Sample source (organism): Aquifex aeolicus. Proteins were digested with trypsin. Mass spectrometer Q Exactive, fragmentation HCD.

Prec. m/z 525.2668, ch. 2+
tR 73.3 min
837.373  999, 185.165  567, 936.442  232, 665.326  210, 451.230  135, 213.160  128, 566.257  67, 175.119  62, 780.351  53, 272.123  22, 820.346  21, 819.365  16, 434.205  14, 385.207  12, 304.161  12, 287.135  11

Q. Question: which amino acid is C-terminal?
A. Arginine, i.e. R.

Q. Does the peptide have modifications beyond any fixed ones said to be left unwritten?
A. No, none.

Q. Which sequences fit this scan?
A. IVGDVDFER (confident, 99%)

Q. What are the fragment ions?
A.
175.119 → y1
185.165 → a2
213.160 → b2
272.123 → internal VGD
287.135 → y2-NH3
304.161 → y2
385.207 → b4
434.205 → y3-NH3
451.230 → y3
566.257 → y4
665.326 → y5
780.351 → y6
819.365 → y7-H2O
820.346 → y7-NH3
837.373 → y7
936.442 → y8